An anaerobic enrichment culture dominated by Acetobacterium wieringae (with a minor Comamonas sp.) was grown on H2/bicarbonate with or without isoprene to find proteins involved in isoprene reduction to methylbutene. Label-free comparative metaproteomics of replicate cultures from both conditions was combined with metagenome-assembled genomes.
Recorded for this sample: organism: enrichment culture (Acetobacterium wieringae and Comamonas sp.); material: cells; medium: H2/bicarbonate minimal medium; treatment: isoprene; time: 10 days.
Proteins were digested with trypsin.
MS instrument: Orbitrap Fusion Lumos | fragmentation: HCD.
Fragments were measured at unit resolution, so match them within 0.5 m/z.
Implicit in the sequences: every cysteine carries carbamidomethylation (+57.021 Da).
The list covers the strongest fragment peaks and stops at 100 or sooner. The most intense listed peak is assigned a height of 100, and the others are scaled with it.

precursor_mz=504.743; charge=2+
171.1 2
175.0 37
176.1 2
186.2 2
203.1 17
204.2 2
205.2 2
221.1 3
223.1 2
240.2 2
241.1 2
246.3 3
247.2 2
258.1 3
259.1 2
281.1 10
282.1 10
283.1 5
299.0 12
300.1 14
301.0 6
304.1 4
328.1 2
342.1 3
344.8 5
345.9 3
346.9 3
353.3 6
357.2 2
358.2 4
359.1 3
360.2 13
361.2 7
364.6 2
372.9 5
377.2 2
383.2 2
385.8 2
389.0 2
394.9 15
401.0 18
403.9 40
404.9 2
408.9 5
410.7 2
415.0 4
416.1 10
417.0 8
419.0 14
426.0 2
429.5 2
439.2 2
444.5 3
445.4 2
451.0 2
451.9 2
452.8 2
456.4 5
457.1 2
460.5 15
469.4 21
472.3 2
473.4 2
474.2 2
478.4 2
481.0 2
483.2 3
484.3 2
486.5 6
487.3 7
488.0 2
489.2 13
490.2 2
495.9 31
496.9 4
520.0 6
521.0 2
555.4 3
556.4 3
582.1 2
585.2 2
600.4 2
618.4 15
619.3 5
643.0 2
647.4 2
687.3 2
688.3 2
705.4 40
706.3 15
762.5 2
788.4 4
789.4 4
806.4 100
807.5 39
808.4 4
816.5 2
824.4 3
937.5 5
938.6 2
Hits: {"AMTSEEGKR": "99%"}
PTMs: none; Molecular formula: C39H69N13O16S; Calculated monoisotopic mass: 1007.4706 Da; Intensity explained: 57%; Cleavages seen: 6 of 8; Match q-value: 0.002
Assignments: y7 806.4, y7 2+ 403.9, y6 705.4, y7 iso1 807.5, a2 or y1 175.0, precursor-H2O 2+ 495.9, y8 2+ 469.4, b2 203.1, y8-H2O 2+ 460.5, y7-H2O 2+ 394.9, y5 618.4, y4 489.2, y3 360.2, y8 937.5, y5 iso1 619.3, y7-H2O 788.4, b3 304.1, y4 iso1 490.2, y8 iso1 938.6